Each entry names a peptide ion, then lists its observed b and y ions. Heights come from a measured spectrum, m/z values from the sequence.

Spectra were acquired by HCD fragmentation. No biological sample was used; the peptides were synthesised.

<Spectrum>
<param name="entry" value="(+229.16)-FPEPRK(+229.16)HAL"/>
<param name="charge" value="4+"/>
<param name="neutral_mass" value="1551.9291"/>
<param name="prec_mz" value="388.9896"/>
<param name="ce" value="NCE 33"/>
<data>
  <pt mz="132.102" intensity="23" label="y1"/>
  <pt mz="203.139" intensity="12" label="y2"/>
  <pt mz="317.541" intensity="35" label="y6+++"/>
  <pt mz="340.198" intensity="2" label="y3"/>
  <pt mz="377.239" intensity="100" label="b1"/>
  <pt mz="392.907" intensity="2" label="y8+++"/>
  <pt mz="405.253" intensity="16" label="b6+++"/>
  <pt mz="427.282" intensity="3" label="y5++"/>
  <pt mz="428.748" intensity="3" label="b5++"/>
  <pt mz="450.940" intensity="62" label="b7+++"/>
  <pt mz="474.291" intensity="7" label="b2"/>
  <pt mz="474.619" intensity="17" label="b8+++"/>
  <pt mz="475.809" intensity="61" label="y6++"/>
  <pt mz="540.330" intensity="3" label="y7++"/>
  <pt mz="588.856" intensity="8" label="y8++"/>
  <pt mz="603.334" intensity="67" label="b3"/>
  <pt mz="607.377" intensity="2" label="b6++"/>
</data>
</Spectrum>

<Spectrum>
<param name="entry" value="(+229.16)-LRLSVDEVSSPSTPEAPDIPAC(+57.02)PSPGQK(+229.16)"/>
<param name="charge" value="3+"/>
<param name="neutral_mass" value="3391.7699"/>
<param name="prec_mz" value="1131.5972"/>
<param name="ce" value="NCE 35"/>
<data>
  <pt mz="329.708" intensity="11" label="y4++"/>
  <pt mz="343.254" intensity="11" label="b1"/>
  <pt mz="376.276" intensity="37" label="y1"/>
  <pt mz="457.287" intensity="11" label="b6++"/>
  <pt mz="501.766" intensity="5" label="y7++"/>
  <pt mz="504.334" intensity="11" label="y2"/>
  <pt mz="521.808" intensity="11" label="b7++"/>
  <pt mz="561.356" intensity="11" label="y3"/>
  <pt mz="571.343" intensity="5" label="b8++"/>
  <pt mz="585.811" intensity="11" label="y9++"/>
  <pt mz="614.859" intensity="11" label="b9++"/>
  <pt mz="658.409" intensity="100" label="y4"/>
  <pt mz="745.441" intensity="16" label="y5"/>
  <pt mz="750.417" intensity="5" label="b12++"/>
  <pt mz="800.941" intensity="5" label="b13++"/>
  <pt mz="842.493" intensity="79" label="y6"/>
  <pt mz="913.567" intensity="37" label="b6"/>
  <pt mz="913.989" intensity="5" label="b15++"/>
  <pt mz="1002.524" intensity="16" label="y7"/>
  <pt mz="1042.609" intensity="11" label="b7"/>
  <pt mz="1055.547" intensity="11" label="b18++"/>
  <pt mz="1073.561" intensity="5" label="y8"/>
  <pt mz="1141.678" intensity="11" label="b8"/>
  <pt mz="1170.614" intensity="63" label="y9"/>
  <pt mz="1283.698" intensity="5" label="y10"/>
  <pt mz="1315.742" intensity="16" label="b10"/>
  <pt mz="1495.778" intensity="11" label="y12"/>
  <pt mz="1600.874" intensity="11" label="b13"/>
  <pt mz="1826.970" intensity="11" label="b15"/>
</data>
</Spectrum>

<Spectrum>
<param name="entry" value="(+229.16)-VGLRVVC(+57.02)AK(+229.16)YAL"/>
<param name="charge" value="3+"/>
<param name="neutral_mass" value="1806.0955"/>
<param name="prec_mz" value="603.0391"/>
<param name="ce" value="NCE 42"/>
<data>
  <pt mz="132.102" intensity="42" label="y1"/>
  <pt mz="203.139" intensity="32" label="y2"/>
  <pt mz="328.226" intensity="100" label="b4++"/>
  <pt mz="329.239" intensity="88" label="b1"/>
  <pt mz="366.202" intensity="5" label="y3"/>
  <pt mz="377.760" intensity="11" label="b5++"/>
  <pt mz="386.260" intensity="84" label="b2"/>
  <pt mz="427.295" intensity="11" label="b6++"/>
  <pt mz="499.344" intensity="68" label="b3"/>
  <pt mz="507.310" intensity="23" label="b7++"/>
  <pt mz="542.829" intensity="16" label="b8++"/>
  <pt mz="654.887" intensity="4" label="y9++"/>
  <pt mz="655.445" intensity="7" label="b4"/>
  <pt mz="711.429" intensity="40" label="y10++"/>
  <pt mz="721.458" intensity="5" label="b9++"/>
  <pt mz="723.460" intensity="33" label="y4"/>
  <pt mz="739.939" intensity="23" label="y11++"/>
  <pt mz="794.497" intensity="33" label="y5"/>
  <pt mz="853.582" intensity="9" label="b6"/>
  <pt mz="954.528" intensity="40" label="y6"/>
  <pt mz="1053.596" intensity="19" label="y7"/>
  <pt mz="1084.650" intensity="25" label="b8"/>
  <pt mz="1152.665" intensity="11" label="y8"/>
</data>
</Spectrum>

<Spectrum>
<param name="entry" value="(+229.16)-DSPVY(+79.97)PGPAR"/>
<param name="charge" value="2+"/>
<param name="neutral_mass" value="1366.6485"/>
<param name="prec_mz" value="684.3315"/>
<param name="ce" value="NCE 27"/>
<data>
  <pt mz="175.119" intensity="40" label="y1"/>
  <pt mz="343.209" intensity="28" label="y3"/>
  <pt mz="345.197" intensity="100" label="b1"/>
  <pt mz="432.229" intensity="67" label="b2"/>
  <pt mz="497.283" intensity="51" label="y5"/>
  <pt mz="628.350" intensity="15" label="b4"/>
  <pt mz="740.313" intensity="12" label="y6"/>
  <pt mz="871.380" intensity="63" label="b5"/>
  <pt mz="936.434" intensity="48" label="y8"/>
  <pt mz="1023.466" intensity="54" label="y9"/>
  <pt mz="1025.454" intensity="22" label="b7"/>
  <pt mz="1193.544" intensity="19" label="b9"/>
</data>
</Spectrum>

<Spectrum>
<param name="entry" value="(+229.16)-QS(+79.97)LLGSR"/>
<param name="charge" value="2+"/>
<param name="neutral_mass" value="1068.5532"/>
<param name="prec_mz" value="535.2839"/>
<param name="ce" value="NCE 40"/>
<data>
  <pt mz="175.119" intensity="100" label="y1"/>
  <pt mz="262.151" intensity="15" label="y2"/>
  <pt mz="319.172" intensity="52" label="y3"/>
  <pt mz="358.229" intensity="62" label="b1"/>
  <pt mz="432.257" intensity="32" label="y4"/>
  <pt mz="525.227" intensity="8" label="b2"/>
  <pt mz="545.341" intensity="49" label="y5"/>
  <pt mz="638.311" intensity="4" label="b3"/>
  <pt mz="751.395" intensity="8" label="b4"/>
  <pt mz="808.417" intensity="3" label="b5"/>
</data>
</Spectrum>

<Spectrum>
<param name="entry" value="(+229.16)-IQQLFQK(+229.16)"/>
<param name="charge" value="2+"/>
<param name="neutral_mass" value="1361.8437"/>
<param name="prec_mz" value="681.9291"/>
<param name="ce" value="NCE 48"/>
<data>
  <pt mz="343.254" intensity="100" label="b1"/>
  <pt mz="376.276" intensity="57" label="y1"/>
  <pt mz="471.313" intensity="92" label="b2"/>
  <pt mz="504.334" intensity="31" label="y2"/>
  <pt mz="599.371" intensity="72" label="b3"/>
  <pt mz="651.403" intensity="24" label="y3"/>
  <pt mz="712.456" intensity="21" label="b4"/>
  <pt mz="764.487" intensity="9" label="y4"/>
  <pt mz="859.524" intensity="6" label="b5"/>
  <pt mz="892.545" intensity="2" label="y5"/>
  <pt mz="1020.604" intensity="2" label="y6"/>
</data>
</Spectrum>

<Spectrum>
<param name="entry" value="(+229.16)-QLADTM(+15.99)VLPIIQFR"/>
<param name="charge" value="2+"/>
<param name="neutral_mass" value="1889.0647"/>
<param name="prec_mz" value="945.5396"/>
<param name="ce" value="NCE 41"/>
<data>
  <pt mz="175.119" intensity="30" label="y1"/>
  <pt mz="322.187" intensity="9" label="y2"/>
  <pt mz="358.229" intensity="100" label="b1"/>
  <pt mz="450.246" intensity="8" label="y3"/>
  <pt mz="471.313" intensity="39" label="b2"/>
  <pt mz="542.350" intensity="26" label="b3"/>
  <pt mz="563.330" intensity="7" label="y4"/>
  <pt mz="657.377" intensity="44" label="b4"/>
  <pt mz="676.414" intensity="2" label="y5"/>
  <pt mz="758.425" intensity="18" label="b5"/>
  <pt mz="773.467" intensity="21" label="y6"/>
  <pt mz="886.551" intensity="12" label="y7"/>
  <pt mz="905.460" intensity="8" label="b6"/>
  <pt mz="985.619" intensity="8" label="y8"/>
  <pt mz="1004.528" intensity="3" label="b7"/>
  <pt mz="1117.612" intensity="2" label="b8"/>
</data>
</Spectrum>

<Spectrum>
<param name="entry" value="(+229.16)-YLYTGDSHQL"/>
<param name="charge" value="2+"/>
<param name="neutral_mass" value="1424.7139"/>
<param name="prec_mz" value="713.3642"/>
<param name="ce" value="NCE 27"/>
<data>
  <pt mz="260.160" intensity="10" label="y2"/>
  <pt mz="393.234" intensity="4" label="b1"/>
  <pt mz="397.219" intensity="8" label="y3"/>
  <pt mz="484.251" intensity="16" label="y4"/>
  <pt mz="506.318" intensity="3" label="b2"/>
  <pt mz="583.788" intensity="36" label="b8++"/>
  <pt mz="647.817" intensity="100" label="b9++"/>
  <pt mz="656.300" intensity="3" label="y6"/>
  <pt mz="669.381" intensity="5" label="b3"/>
  <pt mz="770.429" intensity="3" label="b4"/>
  <pt mz="942.477" intensity="25" label="b6"/>
  <pt mz="1029.509" intensity="18" label="b7"/>
  <pt mz="1033.495" intensity="2" label="y9"/>
  <pt mz="1166.568" intensity="14" label="b8"/>
</data>
</Spectrum>

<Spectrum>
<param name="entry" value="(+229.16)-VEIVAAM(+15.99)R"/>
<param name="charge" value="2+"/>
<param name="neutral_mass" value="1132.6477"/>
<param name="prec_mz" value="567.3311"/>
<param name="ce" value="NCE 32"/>
<data>
  <pt mz="175.119" intensity="82" label="y1"/>
  <pt mz="329.239" intensity="58" label="b1"/>
  <pt mz="393.191" intensity="3" label="y3"/>
  <pt mz="458.281" intensity="50" label="b2"/>
  <pt mz="464.229" intensity="4" label="y4"/>
  <pt mz="563.297" intensity="8" label="y5"/>
  <pt mz="571.365" intensity="50" label="b3"/>
  <pt mz="670.434" intensity="67" label="b4"/>
  <pt mz="676.381" intensity="13" label="y6"/>
  <pt mz="741.471" intensity="100" label="b5"/>
  <pt mz="805.424" intensity="25" label="y7"/>
  <pt mz="812.508" intensity="89" label="b6"/>
  <pt mz="959.543" intensity="14" label="b7"/>
</data>
</Spectrum>

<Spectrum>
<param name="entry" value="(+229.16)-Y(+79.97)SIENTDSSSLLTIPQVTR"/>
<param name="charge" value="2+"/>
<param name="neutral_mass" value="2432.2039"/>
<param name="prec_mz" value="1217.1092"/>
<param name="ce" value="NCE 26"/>
<data>
  <pt mz="175.119" intensity="7" label="y1"/>
  <pt mz="276.167" intensity="5" label="y2"/>
  <pt mz="375.235" intensity="2" label="y3"/>
  <pt mz="473.200" intensity="6" label="b1"/>
  <pt mz="560.232" intensity="2" label="b2"/>
  <pt mz="600.346" intensity="100" label="y5"/>
  <pt mz="673.316" intensity="6" label="b3"/>
  <pt mz="713.430" intensity="12" label="y6"/>
  <pt mz="802.359" intensity="11" label="b4"/>
  <pt mz="814.478" intensity="15" label="y7"/>
  <pt mz="916.401" intensity="6" label="b5"/>
  <pt mz="927.562" intensity="8" label="y8"/>
  <pt mz="1017.449" intensity="3" label="b6"/>
  <pt mz="1040.646" intensity="2" label="y9"/>
  <pt mz="1127.678" intensity="4" label="y10"/>
  <pt mz="1132.476" intensity="32" label="b7"/>
  <pt mz="1301.742" intensity="28" label="y12"/>
  <pt mz="1393.572" intensity="2" label="b10"/>
  <pt mz="1416.769" intensity="3" label="y13"/>
  <pt mz="1506.656" intensity="3" label="b11"/>
  <pt mz="1517.817" intensity="3" label="y14"/>
  <pt mz="1619.740" intensity="8" label="b12"/>
  <pt mz="1631.860" intensity="5" label="y15"/>
  <pt mz="1760.902" intensity="4" label="y16"/>
  <pt mz="1833.872" intensity="14" label="b14"/>
</data>
</Spectrum>

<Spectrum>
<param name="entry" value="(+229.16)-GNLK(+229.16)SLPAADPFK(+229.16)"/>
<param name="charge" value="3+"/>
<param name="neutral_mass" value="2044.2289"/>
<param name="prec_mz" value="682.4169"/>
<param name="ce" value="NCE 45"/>
<data>
  <pt mz="287.192" intensity="7" label="b1"/>
  <pt mz="310.702" intensity="2" label="y3++"/>
  <pt mz="376.276" intensity="46" label="y1"/>
  <pt mz="401.235" intensity="21" label="b2"/>
  <pt mz="436.292" intensity="21" label="b4++"/>
  <pt mz="479.808" intensity="37" label="b5++"/>
  <pt mz="514.319" intensity="14" label="b3"/>
  <pt mz="523.344" intensity="21" label="y2"/>
  <pt mz="536.350" intensity="19" label="b6++"/>
  <pt mz="584.876" intensity="3" label="b7++"/>
  <pt mz="620.397" intensity="100" label="y3"/>
  <pt mz="713.427" intensity="10" label="b10++"/>
  <pt mz="735.424" intensity="5" label="y4"/>
  <pt mz="806.461" intensity="4" label="y5"/>
  <pt mz="871.577" intensity="11" label="b4"/>
  <pt mz="877.498" intensity="2" label="y6"/>
  <pt mz="958.609" intensity="9" label="b5"/>
  <pt mz="974.551" intensity="7" label="y7"/>
  <pt mz="1071.693" intensity="4" label="b6"/>
  <pt mz="1425.847" intensity="1" label="b10"/>
</data>
</Spectrum>

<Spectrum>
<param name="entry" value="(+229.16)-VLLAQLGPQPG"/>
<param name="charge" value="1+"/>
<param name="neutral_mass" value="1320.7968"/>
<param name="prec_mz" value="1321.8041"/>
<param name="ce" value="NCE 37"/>
<data>
  <pt mz="173.092" intensity="5" label="y2"/>
  <pt mz="329.239" intensity="58" label="b1"/>
  <pt mz="398.203" intensity="2" label="y4"/>
  <pt mz="442.323" intensity="93" label="b2"/>
  <pt mz="455.225" intensity="1" label="y5"/>
  <pt mz="555.407" intensity="97" label="b3"/>
  <pt mz="626.444" intensity="95" label="b4"/>
  <pt mz="754.502" intensity="100" label="b5"/>
  <pt mz="867.586" intensity="21" label="b6"/>
  <pt mz="924.608" intensity="17" label="b7"/>
  <pt mz="1149.719" intensity="2" label="b9"/>
</data>
</Spectrum>

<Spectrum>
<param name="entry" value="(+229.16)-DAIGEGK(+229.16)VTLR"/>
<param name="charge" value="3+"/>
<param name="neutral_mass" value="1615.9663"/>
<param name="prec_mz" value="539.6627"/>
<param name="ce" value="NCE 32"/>
<data>
  <pt mz="175.119" intensity="94" label="y1"/>
  <pt mz="288.203" intensity="7" label="y2"/>
  <pt mz="345.197" intensity="33" label="b1"/>
  <pt mz="389.251" intensity="6" label="y3"/>
  <pt mz="416.234" intensity="21" label="b2"/>
  <pt mz="423.292" intensity="2" label="y5++"/>
  <pt mz="451.803" intensity="100" label="y6++"/>
  <pt mz="488.319" intensity="5" label="y4"/>
  <pt mz="516.324" intensity="11" label="y7++"/>
  <pt mz="529.318" intensity="26" label="b3"/>
  <pt mz="544.835" intensity="23" label="y8++"/>
  <pt mz="565.335" intensity="59" label="b7++"/>
  <pt mz="586.340" intensity="15" label="b4"/>
  <pt mz="601.377" intensity="27" label="y9++"/>
  <pt mz="614.869" intensity="61" label="b8++"/>
  <pt mz="636.896" intensity="69" label="y10++"/>
  <pt mz="665.393" intensity="76" label="b9++"/>
  <pt mz="715.382" intensity="32" label="b5"/>
  <pt mz="721.935" intensity="74" label="b10++"/>
</data>
</Spectrum>

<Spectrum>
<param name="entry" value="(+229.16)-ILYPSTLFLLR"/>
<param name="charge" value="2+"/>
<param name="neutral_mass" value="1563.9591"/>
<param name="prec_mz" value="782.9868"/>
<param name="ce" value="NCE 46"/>
<data>
  <pt mz="175.119" intensity="55" label="y1"/>
  <pt mz="288.203" intensity="8" label="y2"/>
  <pt mz="343.254" intensity="100" label="b1"/>
  <pt mz="401.287" intensity="5" label="y3"/>
  <pt mz="456.338" intensity="56" label="b2"/>
  <pt mz="548.355" intensity="5" label="y4"/>
  <pt mz="619.402" intensity="50" label="b3"/>
  <pt mz="661.440" intensity="5" label="y5"/>
  <pt mz="716.454" intensity="1" label="b4"/>
  <pt mz="762.487" intensity="4" label="y6"/>
  <pt mz="803.486" intensity="8" label="b5"/>
  <pt mz="849.519" intensity="3" label="y7"/>
  <pt mz="904.534" intensity="12" label="b6"/>
  <pt mz="946.572" intensity="13" label="y8"/>
  <pt mz="1017.618" intensity="4" label="b7"/>
  <pt mz="1109.635" intensity="7" label="y9"/>
  <pt mz="1222.719" intensity="8" label="y10"/>
  <pt mz="1390.855" intensity="1" label="b10"/>
</data>
</Spectrum>